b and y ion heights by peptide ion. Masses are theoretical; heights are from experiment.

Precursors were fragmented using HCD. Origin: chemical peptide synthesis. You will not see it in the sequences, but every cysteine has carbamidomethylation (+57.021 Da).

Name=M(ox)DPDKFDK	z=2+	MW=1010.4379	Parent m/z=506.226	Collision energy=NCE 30
peak_mz,Abund,assignment
147.1128,0.350,y1
262.1397,0.120,y2
263.0696,0.500,b2
375.1951,0.460,y6^2
409.2082,0.180,y3
432.7085,0.020,y7^2
475.1493,0.020,b4
537.3031,0.160,y4
652.3301,0.080,y5
749.3828,1.000,y6
864.4098,0.120,y7
865.3397,0.110,b7

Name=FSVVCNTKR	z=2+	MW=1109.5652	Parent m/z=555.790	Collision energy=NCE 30
peak_mz,Abund,assignment
175.1190,0.230,y1
235.1077,0.330,b2
303.2139,0.020,y2
334.1761,0.130,b3
339.6712,0.120,y5^2
389.2054,0.300,y6^2
404.2616,0.060,y3
433.2445,0.040,b4
438.7396,0.390,y7^2
482.2556,0.440,y8^2
518.3045,0.200,y4
678.3351,0.930,y5
777.4036,1.000,y6
876.4720,0.380,y7
963.5040,0.240,y8

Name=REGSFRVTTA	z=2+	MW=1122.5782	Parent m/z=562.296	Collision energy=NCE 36
peak_mz,Abund,assignment
191.1026,0.512,y2
286.1510,0.214,b2
292.1503,0.107,y3
343.1725,0.095,b3
367.1906,0.917,b6^2
416.7249,0.095,b7^2
430.2045,0.322,b4
467.2487,0.202,b8^2
517.7725,0.369,b9^2
547.3198,0.119,y5
577.2729,0.452,b5
781.4203,0.107,y7
838.4418,0.952,y8
967.4843,1.000,y9

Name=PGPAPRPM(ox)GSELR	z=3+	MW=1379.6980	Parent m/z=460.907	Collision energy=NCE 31
peak_mz,Abund,assignment
155.0815,0.244,b2
175.1190,0.111,y1
252.1343,0.044,b3
288.2030,0.289,y2
323.1714,0.033,b4
403.1973,0.022,y7^2
481.2478,0.011,y8^2
529.7742,0.578,y9^2
565.2928,0.222,y10^2
613.8192,0.556,y11^2
642.3299,1.000,y12^2
805.3873,0.044,y7

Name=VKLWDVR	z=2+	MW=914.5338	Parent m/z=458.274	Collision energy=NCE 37
peak_mz,Abund,assignment
175.1190,0.150,y1
228.1707,0.060,b2
274.1874,1.000,y2
341.2547,0.040,b3
389.2143,0.050,y3
408.7400,0.020,y6^2
575.2936,0.170,y4
688.3777,0.370,y5
816.4727,0.040,y6

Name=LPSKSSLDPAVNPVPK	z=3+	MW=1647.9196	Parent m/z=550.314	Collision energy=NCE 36
peak_mz,Abund,assignment
147.1128,0.100,y1
211.1441,0.070,b2
244.1656,1.000,y2
298.1761,0.020,b3
411.2476,0.220,y8^2
414.7267,0.030,b8^2
426.2711,0.030,b4
440.2867,0.220,y4
463.2531,0.040,b9^2
498.7717,0.050,b10^2
513.3031,0.020,b5
548.3058,0.030,b11^2
554.3297,0.190,y5
600.3351,0.090,b6
653.3981,0.210,y6
713.4192,0.050,b7
724.4352,0.190,y7
768.4250,0.040,y15^2
821.4880,0.370,y8
828.4462,0.200,b8
936.5149,0.050,y9
996.5360,0.070,b10
1095.6045,0.020,b11
1136.6310,0.020,y11
1223.6631,0.030,y12

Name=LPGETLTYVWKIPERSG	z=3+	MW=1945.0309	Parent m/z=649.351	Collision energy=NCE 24
peak_mz,Abund,assignment
545.2678,0.800,y5
658.3519,0.400,y6
701.3925,0.400,b12^2
775.4223,0.400,y13^2
868.4543,1.000,y15^2
916.9807,0.400,y16^2

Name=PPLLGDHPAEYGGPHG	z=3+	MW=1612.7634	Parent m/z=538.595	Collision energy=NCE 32
peak_mz,Abund,assignment
195.1128,0.060,b2
213.0982,0.200,y2
308.1969,0.090,b3
310.1510,0.160,y3
365.6978,0.290,b7^2
367.1725,0.130,y4
414.2242,0.080,b8^2
421.2809,0.090,b4
424.1939,0.330,y5
442.6985,1.000,y9^2
449.7427,0.210,b9^2
478.3024,0.050,b5
511.2279,0.150,y10^2
514.2640,0.320,b10^2
587.2573,0.440,y6
593.3293,0.470,b6
595.7957,0.060,b11^2
597.2521,0.210,y12^2
624.3064,0.090,b12^2
652.8171,0.400,b13^2
653.7942,0.800,y13^2
701.3435,0.090,b14^2
710.3362,0.490,y14^2
716.2998,0.480,y7
730.3882,0.760,b7
758.8626,0.950,y15^2
787.3369,0.460,y8
884.3897,0.720,y9
1021.4486,0.060,y10
1193.4971,0.070,y12
1304.6270,0.040,b13
1306.5811,0.040,y13